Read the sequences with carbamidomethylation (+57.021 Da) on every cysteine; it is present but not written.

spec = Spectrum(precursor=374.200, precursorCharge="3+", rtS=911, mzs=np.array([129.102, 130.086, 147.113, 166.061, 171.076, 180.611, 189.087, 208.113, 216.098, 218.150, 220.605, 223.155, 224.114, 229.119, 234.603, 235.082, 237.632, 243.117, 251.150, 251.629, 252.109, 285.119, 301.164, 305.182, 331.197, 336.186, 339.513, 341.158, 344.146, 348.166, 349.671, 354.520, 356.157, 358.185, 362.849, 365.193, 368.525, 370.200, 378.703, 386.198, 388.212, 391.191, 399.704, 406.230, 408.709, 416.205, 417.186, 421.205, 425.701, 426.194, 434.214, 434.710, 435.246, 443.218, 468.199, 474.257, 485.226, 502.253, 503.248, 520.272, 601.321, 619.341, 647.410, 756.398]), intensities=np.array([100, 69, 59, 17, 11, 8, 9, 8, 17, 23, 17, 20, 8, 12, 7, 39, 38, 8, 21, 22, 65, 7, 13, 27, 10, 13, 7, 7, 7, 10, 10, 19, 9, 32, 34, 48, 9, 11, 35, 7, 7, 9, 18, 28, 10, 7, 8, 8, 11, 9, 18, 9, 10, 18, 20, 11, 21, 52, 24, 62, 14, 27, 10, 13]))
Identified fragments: y1-H2O = 129.102 | y1-NH3 = 130.086 | y1 = 147.113 | TS-H2O internal = 171.076 | TS internal = 189.087 | NT internal = 216.098 | y2 = 218.150 | HI-CO internal = 223.155 | a2 = 224.114 | b2-NH3 = 235.082 | b4-NH3^2+ = 243.117 | HI internal = 251.150 | b4^2+ = 251.629 | b2 = 252.109 | b5^2+ = 301.164 | y3 = 305.182 | y9^3+ = 336.186 | b3-NH3 = 348.166 | b6-NH3^2+ = 349.671 | b6^2+ = 358.185 | b3 = 365.193 | parent-NH3^3+ = 368.525 | y7^2+ = 378.703 | b7-H2O^2+ = 399.704 | y4 = 406.230 | b7^2+ = 408.709 | y8^2+ = 435.246 | b8-H2O^2+ = 443.218 | a4 = 474.257 | b4-NH3 = 485.226 | b4 = 502.253 | y5-NH3 = 503.248 | y5 = 520.272 | b5 = 601.321 | y6 = 619.341 | y7 = 756.398
Sequences that fit:
  NHIHVNTSAK - 99%
Mods: none | Molecular formula: C47H77N17O15 | Theoretical neutral mass: 1119.5785 Da | Backbone bonds with an ion: 9 of 9 | Protein's organism: Trichoplusia ni | Neutral mass: 1119.578 Da

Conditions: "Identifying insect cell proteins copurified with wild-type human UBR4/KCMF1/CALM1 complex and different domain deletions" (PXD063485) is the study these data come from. Sample source (organism): Trichoplusia ni. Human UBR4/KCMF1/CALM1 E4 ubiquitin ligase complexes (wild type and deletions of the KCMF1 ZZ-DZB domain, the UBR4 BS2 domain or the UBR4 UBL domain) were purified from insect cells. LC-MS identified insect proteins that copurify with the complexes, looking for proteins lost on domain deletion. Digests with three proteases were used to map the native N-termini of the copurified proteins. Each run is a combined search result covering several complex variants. Conditions of this sample: strain: High Five cells; material: purified recombinant human UBR4/KCMF1/CALM1 complex with copurified insect proteins; extract: HisTrap affinity and size-exclusion purification. The digesting enzyme was trypsin. Fragmentation by HCD; spectra measured on Orbitrap Exploris 480.